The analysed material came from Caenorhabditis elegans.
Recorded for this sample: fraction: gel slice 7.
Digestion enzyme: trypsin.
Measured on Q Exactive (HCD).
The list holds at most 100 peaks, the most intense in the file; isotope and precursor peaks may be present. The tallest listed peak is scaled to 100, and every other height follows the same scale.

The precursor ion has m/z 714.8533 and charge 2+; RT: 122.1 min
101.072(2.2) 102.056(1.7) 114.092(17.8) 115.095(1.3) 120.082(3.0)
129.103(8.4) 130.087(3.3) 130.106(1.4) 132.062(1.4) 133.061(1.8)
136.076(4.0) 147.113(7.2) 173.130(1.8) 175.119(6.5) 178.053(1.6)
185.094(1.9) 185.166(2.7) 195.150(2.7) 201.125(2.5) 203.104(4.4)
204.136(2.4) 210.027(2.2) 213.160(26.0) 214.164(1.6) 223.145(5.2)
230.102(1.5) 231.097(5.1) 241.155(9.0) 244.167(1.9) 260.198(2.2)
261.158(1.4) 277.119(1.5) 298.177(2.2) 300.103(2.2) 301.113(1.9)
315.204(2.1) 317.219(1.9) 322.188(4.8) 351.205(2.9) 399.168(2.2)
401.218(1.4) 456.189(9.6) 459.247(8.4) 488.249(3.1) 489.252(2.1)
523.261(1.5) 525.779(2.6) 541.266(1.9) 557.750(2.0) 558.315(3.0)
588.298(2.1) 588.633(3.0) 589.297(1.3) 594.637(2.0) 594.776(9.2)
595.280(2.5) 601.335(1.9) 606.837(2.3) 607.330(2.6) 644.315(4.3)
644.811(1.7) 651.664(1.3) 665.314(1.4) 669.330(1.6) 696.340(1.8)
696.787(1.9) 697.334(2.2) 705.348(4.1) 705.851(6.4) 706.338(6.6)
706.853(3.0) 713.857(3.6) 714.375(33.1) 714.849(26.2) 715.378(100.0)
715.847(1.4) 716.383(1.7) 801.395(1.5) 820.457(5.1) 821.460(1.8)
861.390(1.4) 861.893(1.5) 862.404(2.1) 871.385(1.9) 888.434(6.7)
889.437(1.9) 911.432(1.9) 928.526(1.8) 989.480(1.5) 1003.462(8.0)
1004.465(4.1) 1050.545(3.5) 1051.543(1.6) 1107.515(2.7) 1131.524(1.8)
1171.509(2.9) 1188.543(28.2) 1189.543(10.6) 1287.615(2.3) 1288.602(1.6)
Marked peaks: 175.12 -> y1; 322.19 -> y2; 459.25 -> y3; 558.32 -> y4; 801.40 -> y6; 888.43 -> y7; 1003.46 -> y8; 1131.52 -> y9; 1188.54 -> y10; 594.78 -> y10(2+); 1287.62 -> y11; 644.32 -> y11(2+); 241.16 -> b2; 298.18 -> b3; 541.27 -> b5; 871.39 -> b8; 1107.52 -> b10; 557.75 -> y9-NH3(2+); 1171.51 -> y10-NH3; 223.15 -> b2-H2O; 523.26 -> b5-H2O; 114.09 -> a1; 213.16 -> a2; 705.85 -> precursor-H2O(2+); 706.34 -> precursor-NH3(2+); 714.85 -> precursor(2+); 301.11 -> int(GQD); 101.07 -> immonium Q; 102.06 -> immonium E; 120.08 -> immonium F; 115.10 -> a1 M+1; 214.16 -> a2 M+1; 595.28 -> y10(2+) M+1; 644.81 -> y11(2+) M+1; 889.44 -> y7 M+1; 1004.47 -> y8 M+1; 1189.54 -> y10 M+1
Likeliest peptide: [+42.0106]-VVGQDSNEVHFR
Match confidence: fair, 80%
Other possibilities: n/a
Observed mass: 1427.692 Da